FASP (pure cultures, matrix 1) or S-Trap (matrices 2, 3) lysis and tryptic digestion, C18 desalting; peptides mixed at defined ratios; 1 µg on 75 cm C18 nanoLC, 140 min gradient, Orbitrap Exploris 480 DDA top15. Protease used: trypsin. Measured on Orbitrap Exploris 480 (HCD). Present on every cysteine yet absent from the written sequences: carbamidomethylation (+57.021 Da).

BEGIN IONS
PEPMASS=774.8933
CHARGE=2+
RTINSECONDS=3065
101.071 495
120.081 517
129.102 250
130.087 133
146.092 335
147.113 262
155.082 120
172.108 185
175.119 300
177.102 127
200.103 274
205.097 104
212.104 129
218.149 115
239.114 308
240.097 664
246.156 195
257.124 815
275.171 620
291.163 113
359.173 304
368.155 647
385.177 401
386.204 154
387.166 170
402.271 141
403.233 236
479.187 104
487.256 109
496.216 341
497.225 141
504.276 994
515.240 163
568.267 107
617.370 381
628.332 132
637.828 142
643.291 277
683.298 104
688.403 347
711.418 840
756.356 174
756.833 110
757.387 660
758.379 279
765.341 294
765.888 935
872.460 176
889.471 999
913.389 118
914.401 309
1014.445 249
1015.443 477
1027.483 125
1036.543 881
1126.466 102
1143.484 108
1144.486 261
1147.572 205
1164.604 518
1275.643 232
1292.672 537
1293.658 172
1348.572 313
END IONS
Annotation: a1 = 101.071, imm F = 120.081, y1-H2O = 129.102, y1-NH3 = 130.087, y1 = 147.113, y2 = 218.149, b2-H2O = 239.114, b2-NH3 = 240.097, b2 = 257.124, y3 = 275.171, b3-NH3 = 368.155, b3 = 385.177, y4-NH3 = 386.204, y4 = 403.233, y5-NH3 = 487.256, b4-NH3 = 496.216, y5 = 504.276, y6 = 617.370, y12-H2O++ = 637.828, b5-NH3 = 643.291, y7 = 688.403, b6-H2O = 756.356, parent-H2O++ = 765.888, y9-NH3 = 872.460, y9 = 889.471, b8-H2O = 914.401, b9-H2O = 1027.483, y10 = 1036.543, y11-NH3 = 1147.572, y11 = 1164.604, y12-NH3 = 1275.643, y12 = 1292.672
Putative peptide: QQQQFNSAITQGAK
Estimated confidence: 99%
PTMs: none
Molecular formula: C65H105N21O23
Calculated mass: 1547.7692 Da
Bond coverage: 11 of 13
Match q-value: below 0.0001
Order not shown by the fragments: N6-S7